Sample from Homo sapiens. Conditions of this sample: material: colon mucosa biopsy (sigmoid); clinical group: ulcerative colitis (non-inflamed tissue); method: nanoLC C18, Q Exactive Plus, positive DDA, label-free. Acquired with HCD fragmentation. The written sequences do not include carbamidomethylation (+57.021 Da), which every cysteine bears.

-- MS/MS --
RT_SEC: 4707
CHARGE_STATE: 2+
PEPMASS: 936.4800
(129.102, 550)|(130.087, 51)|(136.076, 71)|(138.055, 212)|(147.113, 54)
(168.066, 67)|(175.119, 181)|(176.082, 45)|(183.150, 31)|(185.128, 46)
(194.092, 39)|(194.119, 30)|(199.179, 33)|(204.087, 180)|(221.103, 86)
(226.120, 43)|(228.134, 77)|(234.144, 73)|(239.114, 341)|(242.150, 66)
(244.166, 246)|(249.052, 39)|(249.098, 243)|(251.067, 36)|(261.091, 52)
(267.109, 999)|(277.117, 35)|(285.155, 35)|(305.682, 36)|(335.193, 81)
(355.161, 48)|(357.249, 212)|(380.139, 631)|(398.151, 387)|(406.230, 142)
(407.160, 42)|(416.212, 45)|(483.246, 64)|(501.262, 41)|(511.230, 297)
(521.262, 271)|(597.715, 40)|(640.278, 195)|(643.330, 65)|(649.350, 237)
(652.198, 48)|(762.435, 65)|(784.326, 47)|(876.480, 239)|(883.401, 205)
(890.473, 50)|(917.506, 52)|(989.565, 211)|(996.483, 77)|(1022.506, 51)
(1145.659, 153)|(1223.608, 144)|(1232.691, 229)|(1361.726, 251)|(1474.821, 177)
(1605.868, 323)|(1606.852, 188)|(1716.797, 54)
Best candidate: HEMIESGVINLKDATSK (confidence 99%)
Modified residues: none | Molecular formula: C79H134N22O28S | Monoisotopic mass: 1870.9459 Da | Mass error: -0.2 ppm | Intensity explained: 73% | Bonds covered: 15 of 16 | Protein's organism: Homo sapiens | Measured neutral mass: 1870.945 Da | Stretches of unproven order: H1-E2
Ions assigned: y1-H2O+ (129.10) | y1-NH3+ (130.09) | y1+ (147.11) | IN internal (228.13) | y2+ (234.14) | a2+ (239.11) | b2-H2O+ (249.10) | EM internal (261.09) | b2+ (267.11) | y3+ (335.19) | b3-H2O+ (380.14) | b3+ (398.15) | y4+ (406.23) | KDAT internal (416.21) | b4+ (511.23) | y5+ (521.26) | b5+ (640.28) | y6+ (649.35) | y7+ (762.44) | b7+ (784.33) | y8+ (876.48) | b8+ (883.40) | y9+ (989.57) | b9+ (996.48) | y11+ (1145.66) | b11+ (1223.61) | y12+ (1232.69) | y13+ (1361.73) | y14+ (1474.82) | y15+ (1605.87)